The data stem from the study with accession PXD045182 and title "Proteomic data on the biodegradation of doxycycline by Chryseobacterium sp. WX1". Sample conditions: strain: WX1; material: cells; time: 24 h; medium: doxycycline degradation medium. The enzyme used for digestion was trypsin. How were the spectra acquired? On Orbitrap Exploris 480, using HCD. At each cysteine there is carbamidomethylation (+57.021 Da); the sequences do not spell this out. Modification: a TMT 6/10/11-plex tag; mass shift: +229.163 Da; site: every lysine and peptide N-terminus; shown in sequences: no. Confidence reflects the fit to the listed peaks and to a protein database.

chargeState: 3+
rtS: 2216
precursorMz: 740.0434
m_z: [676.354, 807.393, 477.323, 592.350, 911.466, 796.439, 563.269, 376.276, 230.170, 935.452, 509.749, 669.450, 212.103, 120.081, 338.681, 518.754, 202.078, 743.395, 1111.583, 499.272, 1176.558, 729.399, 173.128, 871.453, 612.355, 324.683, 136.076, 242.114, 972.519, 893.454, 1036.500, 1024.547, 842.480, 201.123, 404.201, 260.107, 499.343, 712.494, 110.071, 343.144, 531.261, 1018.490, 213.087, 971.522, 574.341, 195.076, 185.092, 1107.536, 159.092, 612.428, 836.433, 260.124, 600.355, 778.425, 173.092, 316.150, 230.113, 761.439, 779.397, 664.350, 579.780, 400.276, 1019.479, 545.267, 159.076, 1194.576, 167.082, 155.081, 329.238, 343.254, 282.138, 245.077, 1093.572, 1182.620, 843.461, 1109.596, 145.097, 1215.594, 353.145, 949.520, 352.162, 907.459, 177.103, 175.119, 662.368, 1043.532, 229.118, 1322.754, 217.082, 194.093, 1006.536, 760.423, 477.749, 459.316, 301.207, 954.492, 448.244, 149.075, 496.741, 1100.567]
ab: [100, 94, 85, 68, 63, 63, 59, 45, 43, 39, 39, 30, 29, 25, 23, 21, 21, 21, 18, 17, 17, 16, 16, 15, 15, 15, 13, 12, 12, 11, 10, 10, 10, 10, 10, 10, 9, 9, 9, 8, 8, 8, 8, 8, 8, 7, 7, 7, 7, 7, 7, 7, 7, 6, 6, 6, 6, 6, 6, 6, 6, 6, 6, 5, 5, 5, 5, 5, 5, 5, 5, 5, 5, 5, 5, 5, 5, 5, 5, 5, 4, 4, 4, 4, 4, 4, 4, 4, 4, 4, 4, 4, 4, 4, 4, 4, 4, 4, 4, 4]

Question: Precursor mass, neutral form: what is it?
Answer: M = (m/z − 1.00728) × 3 = 2217.108 Da.

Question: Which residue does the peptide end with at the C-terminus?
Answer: It is lysine (K).

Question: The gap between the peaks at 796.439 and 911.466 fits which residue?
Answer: They sit 115.027 apart, and that matches asparagine (N) with deamidation (residue mass 115.027).

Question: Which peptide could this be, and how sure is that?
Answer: AM(ox)DLMQTASLN(deam)GFDTK, probability 99%

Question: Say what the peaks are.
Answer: b4 (676.354), b5 (807.393), y2 (477.323), y3 (592.350), y6 (911.466), y5 (796.439), b3 (563.269), y1 (376.276), whole tag (230.170), b6 (935.452), internal QT-H2O (212.103), imm(F) (120.081), b5-CH4SO (743.395), y8 (1111.583), b3-CH4SO (499.272), b9-H2O (1176.558), internal SL-CO (173.128), b6-CH4SO (871.453), b4-CH4SO (612.355), internal TAS-H2O (242.114), y6-H2O (893.454), b7 (1036.500), y7 (1024.547), internal SL (201.123), internal MQ (260.107), b7-H2O (1018.490), y3-H2O (574.341), b8 (1107.536), internal TAS (260.124), y5-H2O (778.425), internal TA (173.092), internal SLN(deam) (316.150), internal QT (230.113), a5 (779.397), b7-NH3 (1019.479), internal AS (159.076), b9 (1194.576), internal TA-H2O (155.081), y8-H2O (1093.572), y9 (1182.620), internal TA-CO (145.097), a6 (907.459), b8-CH4SO (1043.532), internal DL (229.118), internal DT (217.082), y7-H2O (1006.536), y2-H2O (459.316), b1 (301.207), b2 (448.244)